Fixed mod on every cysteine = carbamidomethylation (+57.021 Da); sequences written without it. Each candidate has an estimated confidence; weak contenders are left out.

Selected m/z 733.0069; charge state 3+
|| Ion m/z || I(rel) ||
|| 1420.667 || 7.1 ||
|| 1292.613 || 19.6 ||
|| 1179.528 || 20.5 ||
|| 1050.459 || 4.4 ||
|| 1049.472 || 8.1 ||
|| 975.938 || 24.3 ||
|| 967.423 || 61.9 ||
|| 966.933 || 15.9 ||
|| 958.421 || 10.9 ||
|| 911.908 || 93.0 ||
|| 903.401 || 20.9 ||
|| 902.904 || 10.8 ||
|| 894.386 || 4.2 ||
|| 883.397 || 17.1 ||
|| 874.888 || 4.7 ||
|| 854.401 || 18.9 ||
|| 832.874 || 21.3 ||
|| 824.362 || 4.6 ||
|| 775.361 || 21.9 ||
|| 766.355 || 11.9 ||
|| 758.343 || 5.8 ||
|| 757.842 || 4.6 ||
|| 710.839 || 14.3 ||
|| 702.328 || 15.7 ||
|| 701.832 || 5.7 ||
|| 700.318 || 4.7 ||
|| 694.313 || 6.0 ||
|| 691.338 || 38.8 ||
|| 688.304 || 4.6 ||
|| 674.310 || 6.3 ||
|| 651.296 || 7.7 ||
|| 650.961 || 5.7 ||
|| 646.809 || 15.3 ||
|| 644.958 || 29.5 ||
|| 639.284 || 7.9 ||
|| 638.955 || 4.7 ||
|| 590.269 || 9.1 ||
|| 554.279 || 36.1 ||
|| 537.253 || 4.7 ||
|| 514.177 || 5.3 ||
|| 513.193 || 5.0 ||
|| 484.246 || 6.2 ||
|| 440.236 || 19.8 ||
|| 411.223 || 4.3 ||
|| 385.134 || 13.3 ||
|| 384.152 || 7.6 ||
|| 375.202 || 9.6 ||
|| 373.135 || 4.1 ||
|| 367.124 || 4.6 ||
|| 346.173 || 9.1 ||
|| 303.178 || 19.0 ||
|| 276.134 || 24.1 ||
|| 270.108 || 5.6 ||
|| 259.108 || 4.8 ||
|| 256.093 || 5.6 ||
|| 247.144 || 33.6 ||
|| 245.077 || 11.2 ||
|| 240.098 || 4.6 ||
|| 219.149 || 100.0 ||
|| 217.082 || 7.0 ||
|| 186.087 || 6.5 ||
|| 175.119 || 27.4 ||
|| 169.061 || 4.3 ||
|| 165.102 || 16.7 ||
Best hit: VFQGTDEQLN[Ammonia-loss]DLYHNHQR
Match confidence: leaning, 75%
Peaks accounted for: y1 175.119 | int QG 186.087 | int TD 217.082 | a2 219.149 | int DE 245.077 | b2 247.144 | int FQ 276.134 | y2 303.178 | y5²⁺ 346.173 | int DEQ 373.135 | b3 375.202 | y3 440.236 | y7²⁺ 484.246 | y4-NH3 537.253 | y4 554.279 | y9²⁺ 590.269 | y10²⁺ 646.809 | y16³⁺ 650.961 | y16³⁺ 13C 651.296 | y5-NH3 674.310 | y5 691.338 | y11-H2O²⁺ 701.832 | y11-NH3²⁺ 702.328 | y11²⁺ 710.839 | y12-H2O²⁺ 766.355 | y12²⁺ 775.361 | y13-NH3²⁺ 824.362 | y13²⁺ 832.874 | y6 854.401 | y14-NH3²⁺ 874.888 | y14²⁺ 883.397 | y15-H2O²⁺ 902.904 | y15-NH3²⁺ 903.401 | y15²⁺ 911.908 | y16-H2O²⁺ 966.933 | y16-NH3²⁺ 967.423 | y16²⁺ 975.938 | y17²⁺ 1049.472 | y9 1179.528 | y10 1292.613 | y11 1420.667

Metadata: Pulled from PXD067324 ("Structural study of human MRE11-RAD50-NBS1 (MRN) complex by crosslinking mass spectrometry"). The sample is from Homo sapiens. Protease: trypsin. What were the spectra measured on? Orbitrap Exploris 480. Charge deconvolution was applied to those fragments whose charge was readable.